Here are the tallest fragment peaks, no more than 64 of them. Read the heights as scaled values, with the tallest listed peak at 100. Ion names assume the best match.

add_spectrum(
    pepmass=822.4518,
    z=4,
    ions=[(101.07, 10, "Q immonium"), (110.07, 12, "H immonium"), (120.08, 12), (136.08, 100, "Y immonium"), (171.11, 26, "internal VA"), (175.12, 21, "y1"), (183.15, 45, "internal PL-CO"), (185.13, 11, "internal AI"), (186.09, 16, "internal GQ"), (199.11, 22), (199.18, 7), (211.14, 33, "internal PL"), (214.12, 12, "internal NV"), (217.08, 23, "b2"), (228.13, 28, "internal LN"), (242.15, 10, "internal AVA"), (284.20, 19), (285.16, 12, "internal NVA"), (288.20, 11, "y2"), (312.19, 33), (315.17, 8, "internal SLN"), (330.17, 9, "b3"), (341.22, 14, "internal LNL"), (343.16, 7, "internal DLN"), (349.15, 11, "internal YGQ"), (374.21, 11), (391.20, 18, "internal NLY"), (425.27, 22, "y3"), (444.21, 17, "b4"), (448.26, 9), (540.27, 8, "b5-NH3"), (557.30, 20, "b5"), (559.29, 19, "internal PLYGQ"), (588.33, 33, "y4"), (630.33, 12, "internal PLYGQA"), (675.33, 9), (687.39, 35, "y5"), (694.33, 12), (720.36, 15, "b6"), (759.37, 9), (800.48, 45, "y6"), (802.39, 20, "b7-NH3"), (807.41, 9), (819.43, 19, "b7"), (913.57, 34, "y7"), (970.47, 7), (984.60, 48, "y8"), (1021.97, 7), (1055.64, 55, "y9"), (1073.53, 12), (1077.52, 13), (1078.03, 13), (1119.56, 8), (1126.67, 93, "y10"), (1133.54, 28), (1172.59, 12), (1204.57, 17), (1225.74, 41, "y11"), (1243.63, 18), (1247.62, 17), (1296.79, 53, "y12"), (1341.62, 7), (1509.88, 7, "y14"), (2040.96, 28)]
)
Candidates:
1. TDLNLYVPLYGQAESLNVAVAAAILVYHLR | 99%
Modifications: none; Elemental formula: C152H240N38O43; Calculated mass: 3285.7761 Da; Explained intensity: 75%; Backbone bonds with an ion: 19 of 29; Species: Bacillus subtilis; Precursor neutral mass: 3285.778 Da

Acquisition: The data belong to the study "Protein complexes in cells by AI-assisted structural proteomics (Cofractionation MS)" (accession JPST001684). The sample analysed here came from Bacillus subtilis subsp. subtilis str. 168. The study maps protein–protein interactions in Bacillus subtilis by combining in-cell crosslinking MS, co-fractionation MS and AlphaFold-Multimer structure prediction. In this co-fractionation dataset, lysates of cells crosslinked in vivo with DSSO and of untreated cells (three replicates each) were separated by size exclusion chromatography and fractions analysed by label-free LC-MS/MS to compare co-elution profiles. Sample details: strain: 168. The enzyme used for digestion was trypsin. Instrument | Q Exactive.